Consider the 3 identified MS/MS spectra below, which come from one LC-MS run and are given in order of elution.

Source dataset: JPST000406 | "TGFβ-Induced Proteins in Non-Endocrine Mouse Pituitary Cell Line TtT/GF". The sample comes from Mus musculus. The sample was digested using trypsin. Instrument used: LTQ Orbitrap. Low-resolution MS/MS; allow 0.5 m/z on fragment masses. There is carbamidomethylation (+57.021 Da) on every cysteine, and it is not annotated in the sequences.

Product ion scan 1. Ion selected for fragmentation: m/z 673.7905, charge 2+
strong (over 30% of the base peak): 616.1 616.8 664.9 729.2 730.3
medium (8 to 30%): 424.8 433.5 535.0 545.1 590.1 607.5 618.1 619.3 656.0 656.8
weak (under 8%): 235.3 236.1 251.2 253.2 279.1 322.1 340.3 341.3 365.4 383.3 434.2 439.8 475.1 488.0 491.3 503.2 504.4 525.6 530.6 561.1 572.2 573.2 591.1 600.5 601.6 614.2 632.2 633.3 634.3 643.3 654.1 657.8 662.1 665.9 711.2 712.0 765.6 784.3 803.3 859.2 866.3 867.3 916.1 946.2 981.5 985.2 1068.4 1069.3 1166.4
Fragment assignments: y5 = 545.1; y6 +S = 632.2; y7 +P = 729.2; y8 +H = 866.3; y8^2 = 433.5; y9 +D = 981.5; y10 +S = 1068.4; y10^2 = 535.0; y11^2 +Y = 616.1; b2 +DY = 279.1; b5 +SDH = 618.1; b8 +PSG = 859.2; b9 +G = 916.1; y6-18 = 614.2; y7-18 = 711.2; y8-18^2 = 424.8; b10-18 = 985.2; a5 = 590.1; p-18^2 = 664.9; b5 iso1 = 619.3; y6 iso1 = 633.3; y7-18 iso1 = 712.0; y7 iso1 = 730.3; y8 iso1 = 867.3; y10 iso1 = 1069.3
Peptide: DYSDHPSGGSYR[Label:13C(6)]
Assignment confidence: near certain
Precursor neutral mass: 1345.566 Da; Order not fixed by the main ion series: S10-R12

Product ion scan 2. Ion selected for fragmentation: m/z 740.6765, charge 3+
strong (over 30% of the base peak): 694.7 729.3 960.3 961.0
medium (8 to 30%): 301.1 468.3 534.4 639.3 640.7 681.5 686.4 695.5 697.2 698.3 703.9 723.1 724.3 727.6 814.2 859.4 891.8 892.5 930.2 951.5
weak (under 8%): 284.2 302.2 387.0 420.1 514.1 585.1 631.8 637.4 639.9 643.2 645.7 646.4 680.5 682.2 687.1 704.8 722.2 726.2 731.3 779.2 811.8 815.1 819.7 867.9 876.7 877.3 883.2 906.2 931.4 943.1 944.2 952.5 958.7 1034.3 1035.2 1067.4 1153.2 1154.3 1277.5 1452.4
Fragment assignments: y4 = 468.3; y7 +IYD = 859.4; y8 +A = 930.2; y9 +H = 1067.4; y9^2 = 534.4; y11 +PL = 1277.5; y11^2 = 639.3; y12^2 +E = 703.9; y14^2 +TD = 811.8; y15^2 +C = 891.8; y16^2 +H = 960.3; y16^3 = 640.7; y17^3 +H = 686.4; b2 +YH = 301.1; b6 = 814.2; b7 +E = 943.1; b10^2 +PLH = 645.7; b11^2 +A = 681.5; b17^2 = 1034.3; y12-18^2 = 694.7; y16-18^2 = 951.5; b3-18 = 420.1; b6 iso1 = 815.1; y8 iso1 = 931.4; b7 iso1 = 944.2
Peptide: YHHCTDEPLHAIYDSVEK[Label:13C(6)]
Assignment confidence: near certain
From protein: Asparagine synthetase [glutamine-hydrolyzing] (Asns, Q61024); Species: Mus musculus; Precursor neutral mass: 2219.008 Da; Order not fixed by the main ion series: T5-D6, P8-L9, I12-D14, S15-E17

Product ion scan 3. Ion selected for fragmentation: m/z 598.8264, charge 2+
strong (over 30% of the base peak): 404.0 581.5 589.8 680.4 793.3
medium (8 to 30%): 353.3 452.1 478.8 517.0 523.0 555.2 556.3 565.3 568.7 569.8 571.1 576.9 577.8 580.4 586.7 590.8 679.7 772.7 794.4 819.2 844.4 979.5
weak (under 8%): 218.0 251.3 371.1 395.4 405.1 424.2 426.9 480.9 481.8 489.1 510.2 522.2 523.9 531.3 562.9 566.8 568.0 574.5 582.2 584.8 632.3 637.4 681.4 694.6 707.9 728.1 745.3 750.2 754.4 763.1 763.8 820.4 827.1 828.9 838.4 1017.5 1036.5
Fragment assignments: y3 +SLK[Label:13C(6)] = 353.3; y4 +V = 452.1; y5 +L = 565.3; y6 +D = 680.4; y7 +L = 793.3; y8 +W = 979.5; y9 +G = 1036.5; b2 +CG = 218.0; b3 +W = 404.0; b4 +L = 517.0; b5 +D = 632.3; b6 +L = 745.3; b7 +V = 844.4; a4 = 489.1; p-18^2 = 589.8; b3 iso1 = 405.1; y6 iso1 = 681.4; y7 iso1 = 794.4
Peptide: CGWLDLVSLK[Label:13C(6)]
Assignment confidence: near certain
From protein: Adenylosuccinate synthetase isozyme 2 (Adss2, P46664); Species: Mus musculus; Precursor neutral mass: 1195.638 Da; Order not fixed by the main ion series: S8-K10